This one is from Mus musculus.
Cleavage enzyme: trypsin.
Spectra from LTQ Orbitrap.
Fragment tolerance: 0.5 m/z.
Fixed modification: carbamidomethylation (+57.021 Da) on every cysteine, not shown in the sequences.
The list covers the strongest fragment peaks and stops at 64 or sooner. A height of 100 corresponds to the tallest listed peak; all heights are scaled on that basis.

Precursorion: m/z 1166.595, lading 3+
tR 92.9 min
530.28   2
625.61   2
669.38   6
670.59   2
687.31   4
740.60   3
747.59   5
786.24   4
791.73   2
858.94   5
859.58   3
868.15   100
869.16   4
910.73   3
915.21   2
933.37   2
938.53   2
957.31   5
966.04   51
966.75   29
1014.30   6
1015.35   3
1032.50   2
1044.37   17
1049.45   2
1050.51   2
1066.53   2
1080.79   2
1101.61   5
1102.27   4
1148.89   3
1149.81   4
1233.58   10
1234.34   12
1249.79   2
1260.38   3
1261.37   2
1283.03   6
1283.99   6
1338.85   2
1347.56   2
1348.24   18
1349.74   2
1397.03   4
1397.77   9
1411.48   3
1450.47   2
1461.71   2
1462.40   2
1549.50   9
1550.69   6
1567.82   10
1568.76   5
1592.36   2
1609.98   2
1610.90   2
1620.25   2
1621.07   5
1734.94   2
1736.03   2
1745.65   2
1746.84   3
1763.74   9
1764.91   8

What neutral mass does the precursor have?
The m/z less the proton mass (1.00728), all multiplied by 3, is 3496.763 Da.

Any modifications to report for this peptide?
Modified: yes (a heavy SILAC label on K30 and a heavy SILAC label on K33).

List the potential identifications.
EEGPYEVEVTYDGVPVPGSPFPLEAVAPTK[Label:13C(6)]PSK[Label:13C(6)] - almost certain, 99%

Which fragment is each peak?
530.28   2 unknown
625.61   2 y12++
669.38   6 y6+
670.59   2 unknown
687.31   4 b6-H2O+
740.60   3 y7+
747.59   5 y14++
786.24   4 unknown
791.73   2 unknown
858.94   5 unknown
859.58   3 unknown
868.15   100 y17++
869.16   4 unknown
910.73   3 y9+
915.21   2 unknown
933.37   2 b8+
938.53   2 unknown
957.31   5 unknown
966.04   51 y19++
966.75   29 unknown
1014.30   6 unknown
1015.35   3 unknown
1032.50   2 b9+
1044.37   17 y21++
1049.45   2 unknown
1050.51   2 unknown
1066.53   2 unknown
1080.79   2 unknown
1101.61   5 y22++
1102.27   4 unknown
1148.89   3 unknown
1149.81   4 unknown
1233.58   10 y24++
1234.34   12 unknown
1249.79   2 y12+
1260.38   3 unknown
1261.37   2 unknown
1283.03   6 unknown
1283.99   6 unknown
1338.85   2 unknown
1347.56   2 unknown
1348.24   18 unknown
1349.74   2 unknown
1397.03   4 unknown
1397.77   9 unknown
1411.48   3 b12+
1450.47   2 unknown
1461.71   2 unknown
1462.40   2 unknown
1549.50   9 b14-H2O+
1550.69   6 b14-H2O+ isotope
1567.82   10 b14+
1568.76   5 b14+ isotope
1592.36   2 unknown
1609.98   2 unknown
1610.90   2 unknown
1620.25   2 unknown
1621.07   5 unknown
1734.94   2 y17+
1736.03   2 y17+ isotope
1745.65   2 unknown
1746.84   3 unknown
1763.74   9 b16+
1764.91   8 b16+ isotope

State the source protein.
Filamin-A (Flna, Q8BTM8), residues 1037 to 1069.